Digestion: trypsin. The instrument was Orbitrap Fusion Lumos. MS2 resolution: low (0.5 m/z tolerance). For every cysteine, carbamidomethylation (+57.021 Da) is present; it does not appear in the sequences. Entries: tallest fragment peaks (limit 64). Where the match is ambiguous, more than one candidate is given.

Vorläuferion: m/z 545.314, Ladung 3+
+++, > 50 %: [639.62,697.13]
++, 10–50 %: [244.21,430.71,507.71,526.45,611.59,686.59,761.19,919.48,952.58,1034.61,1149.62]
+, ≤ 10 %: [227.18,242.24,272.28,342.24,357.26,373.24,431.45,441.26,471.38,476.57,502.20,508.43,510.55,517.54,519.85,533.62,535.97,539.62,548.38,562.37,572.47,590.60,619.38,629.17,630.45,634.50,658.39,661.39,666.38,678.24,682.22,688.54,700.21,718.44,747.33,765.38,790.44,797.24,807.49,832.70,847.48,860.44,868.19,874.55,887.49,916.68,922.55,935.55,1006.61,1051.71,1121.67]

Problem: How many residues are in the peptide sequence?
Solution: Residue count: 14.

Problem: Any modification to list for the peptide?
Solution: No, there is none to report.

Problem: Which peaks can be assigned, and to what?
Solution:
mz,ion
242.24,b2
244.21,y2
471.38,y4
507.71,y13^3
526.45,y9^2
639.62,y11^2 or b11^2
697.13,y12^2
761.19,y13^2
874.55,b8-H2O
952.58,y8
1034.61,y9-NH3
1051.71,y9

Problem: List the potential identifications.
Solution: LKDPEVPIRDNLPK
ID confidence: 99%